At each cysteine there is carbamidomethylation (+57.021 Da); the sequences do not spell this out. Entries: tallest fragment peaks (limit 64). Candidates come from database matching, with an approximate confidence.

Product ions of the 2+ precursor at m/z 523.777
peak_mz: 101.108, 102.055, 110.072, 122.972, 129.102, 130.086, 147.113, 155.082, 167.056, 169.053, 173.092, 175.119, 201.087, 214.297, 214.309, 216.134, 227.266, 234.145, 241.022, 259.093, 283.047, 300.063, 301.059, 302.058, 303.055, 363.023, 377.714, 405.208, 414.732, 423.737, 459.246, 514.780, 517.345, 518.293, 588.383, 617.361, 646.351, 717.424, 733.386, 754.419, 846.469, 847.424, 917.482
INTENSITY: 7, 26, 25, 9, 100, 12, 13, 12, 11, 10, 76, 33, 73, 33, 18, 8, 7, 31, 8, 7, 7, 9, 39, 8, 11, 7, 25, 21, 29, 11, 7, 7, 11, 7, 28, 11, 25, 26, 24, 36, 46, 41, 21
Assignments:
* 101.11 = Imm-K
* 102.06 = Imm-E
* 173.09 = a2
* 175.12 = y1
* 201.09 = b2
* 414.73 = y7-18^2
* 423.74 = y7^2
* 517.35 = y4
* 588.38 = y5
* 717.42 = y6
* 846.47 = y7
Best hit: AEEEALTKR
P(correct): 99%
Other candidates: none close
Mods: none
Monoisotopic mass: 1045.5404 Da
Intensity explained: 38%
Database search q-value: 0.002
Source protein: Cingulin-like protein 1 (Cgnl1, Q6AW69)
Protein's organism: Mus musculus
Neutral mass: 1045.539 Da
Order not shown by the fragments: A1-E2, L6-K8
Likely also present: AENSQLTER [z=2] - y3 405.21, y4 518.29, y5 646.35, y6 733.39, y7 847.42

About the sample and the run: Source species: Mus musculus. The study seeks RNA-binding proteins that prefer m6A-modified RNA, using a biotinylated RNA bait from a known m6A site in the Dlg4 (PSD-95) mRNA 3'-UTR. Lysates of a mouse hippocampal cell line were pulled down with m6A-RNA, unmodified A-RNA or no RNA, and the eluates were compared by proteomics. Recorded for this sample: strain: mHippoE-2; material: hippocampal cell line lysate; extract: RNA pulldown, streptavidin-agarose, biotin elution. The digestion used trypsin. The experiment used Q Exactive HF as its mass spectrometer.